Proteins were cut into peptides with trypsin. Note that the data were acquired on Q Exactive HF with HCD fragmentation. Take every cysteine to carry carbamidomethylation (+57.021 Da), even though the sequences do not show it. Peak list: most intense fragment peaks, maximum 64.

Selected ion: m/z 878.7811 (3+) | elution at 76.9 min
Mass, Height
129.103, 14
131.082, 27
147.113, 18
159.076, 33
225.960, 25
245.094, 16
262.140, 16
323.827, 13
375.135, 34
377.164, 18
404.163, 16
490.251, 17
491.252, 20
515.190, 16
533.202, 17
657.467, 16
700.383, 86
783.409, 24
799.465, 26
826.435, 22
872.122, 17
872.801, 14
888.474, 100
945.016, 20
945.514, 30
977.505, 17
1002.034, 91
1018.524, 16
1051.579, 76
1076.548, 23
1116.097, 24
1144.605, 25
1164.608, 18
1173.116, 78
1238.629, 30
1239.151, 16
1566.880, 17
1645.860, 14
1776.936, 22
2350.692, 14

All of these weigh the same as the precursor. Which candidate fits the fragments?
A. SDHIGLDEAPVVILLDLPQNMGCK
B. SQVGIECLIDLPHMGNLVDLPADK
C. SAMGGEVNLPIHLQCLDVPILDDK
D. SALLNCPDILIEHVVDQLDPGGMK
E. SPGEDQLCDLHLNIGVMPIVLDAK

Answer: C
b and y ion matches: 2 for A, 2 for B, 18 for C, 3 for D and 1 for E.

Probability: 99%
Peak labels: 147.113 y1, 262.140 y2, 377.164 y3, 490.251 y4, 700.383 y6, 799.465 y7, 783.409 y13++, 888.474 y15++, 945.016 y16++, 1002.034 y17++, 1051.579 y18++, 1116.097 y19++, 1144.605 y20++, 1173.116 y21++, 1238.629 y22++, 159.076 b2, 404.163 b5, 533.202 b6, 129.103 y1-H2O, 1164.608 y21-NH3++, 515.190 b6-H2O, 131.082 a2, 375.135 int. MGGE, 945.514 y16++ M+1